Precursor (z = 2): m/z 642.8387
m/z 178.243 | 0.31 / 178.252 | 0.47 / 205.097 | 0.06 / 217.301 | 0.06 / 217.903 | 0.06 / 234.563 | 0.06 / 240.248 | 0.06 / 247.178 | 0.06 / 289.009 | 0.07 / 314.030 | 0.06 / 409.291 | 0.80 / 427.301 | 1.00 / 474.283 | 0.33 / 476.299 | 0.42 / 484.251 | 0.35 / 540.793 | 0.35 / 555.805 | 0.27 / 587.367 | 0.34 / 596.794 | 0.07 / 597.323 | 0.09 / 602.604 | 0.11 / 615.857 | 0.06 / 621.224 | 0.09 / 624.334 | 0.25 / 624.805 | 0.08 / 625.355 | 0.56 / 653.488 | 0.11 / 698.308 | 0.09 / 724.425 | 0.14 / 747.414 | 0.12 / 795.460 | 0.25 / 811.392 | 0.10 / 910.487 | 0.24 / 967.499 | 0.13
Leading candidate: SSSLDAHIRLW - 0.99
Mods: none
Molecular formula: C57H89N17O17
Theoretical neutral mass: 1283.6622 Da
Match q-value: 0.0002
From protein: Superkiller complex protein 8 (SKIC8, Q9GZS3)
Position in protein: 81-91
Measured neutral mass: 1283.663 Da
Order taken from the database: S3-L4
Interpreted peaks: y1 = 205.097; y3 = 474.283; b9^2+ = 484.251; b10^2+ = 540.793; y9^2+ = 555.805; y4 = 587.367; b7 = 698.308; y5 = 724.425; y6 = 795.460; b8 = 811.392; y7 = 910.487; b9 = 967.499

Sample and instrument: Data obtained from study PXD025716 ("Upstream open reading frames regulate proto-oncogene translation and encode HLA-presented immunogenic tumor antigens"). Origin (species): Homo sapiens. Sample details: material: CD34-enriched hematopoietic progenitor cells from mobilized blood; clinical group: benign (no hematological malignancy); extract: HLA class I peptides (W6/32 immunoaffinity); method: nano-LC-MS/MS, Orbitrap Fusion Lumos, CID, positive. The peptides were analyzed without enzymatic digestion. Ion dissociation was performed by CID.